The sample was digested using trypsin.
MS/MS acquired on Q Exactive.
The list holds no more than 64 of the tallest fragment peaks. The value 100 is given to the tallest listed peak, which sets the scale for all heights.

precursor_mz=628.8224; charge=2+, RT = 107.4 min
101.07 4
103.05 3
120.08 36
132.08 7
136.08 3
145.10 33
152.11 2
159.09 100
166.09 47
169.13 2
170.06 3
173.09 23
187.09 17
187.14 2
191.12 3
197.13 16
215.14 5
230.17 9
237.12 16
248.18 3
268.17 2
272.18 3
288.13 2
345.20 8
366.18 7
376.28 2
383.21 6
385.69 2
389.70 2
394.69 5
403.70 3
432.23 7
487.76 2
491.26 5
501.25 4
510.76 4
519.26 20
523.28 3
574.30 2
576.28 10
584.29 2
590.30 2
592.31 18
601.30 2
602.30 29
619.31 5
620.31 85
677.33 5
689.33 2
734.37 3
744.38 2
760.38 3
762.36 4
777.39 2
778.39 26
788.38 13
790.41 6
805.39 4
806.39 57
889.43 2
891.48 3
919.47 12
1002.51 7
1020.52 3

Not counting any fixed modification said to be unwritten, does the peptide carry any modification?
Yes, this peptide carries a TMT 6/10/11-plex tag on the N-terminus.

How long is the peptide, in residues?
9 amino acid residues.

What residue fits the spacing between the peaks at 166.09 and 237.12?
The match is alanine (A): gap 71.03, residue mass 71.04.

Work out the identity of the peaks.
166.09 (y1 +F); 237.12 (y2 +A); 345.20 (b1 +[TMT6plex]-D); 432.23 (b2 +S); 519.26 (b3 +S); 620.31 (b4 +T); 806.39 (b5 +W); 919.47 (b6 +L); 1020.52 (b7 +T); 501.25 (b3-H2O); 602.30 (b4-H2O); 788.38 (b5-H2O); 1002.51 (b7-H2O); 491.26 (a3); 592.31 (a4); 778.39 (a5); 891.48 (a6); 145.10 (TA-CO internal); 173.09 (TA internal); 187.14 (LT-CO internal); 197.13 (LT-H2O internal); 215.14 (LT internal); 288.13 (TW internal); 120.08 (imm(F)); 159.09 (imm(W)); 230.17 (whole tag)

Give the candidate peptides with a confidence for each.
[TMT6plex]-DSSTWLTAF, probability 99%

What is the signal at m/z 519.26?
For m/z 519.26, the assignment is b3: the first 3 residues (DSS), charge 1+.

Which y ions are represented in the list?
y1 and y2.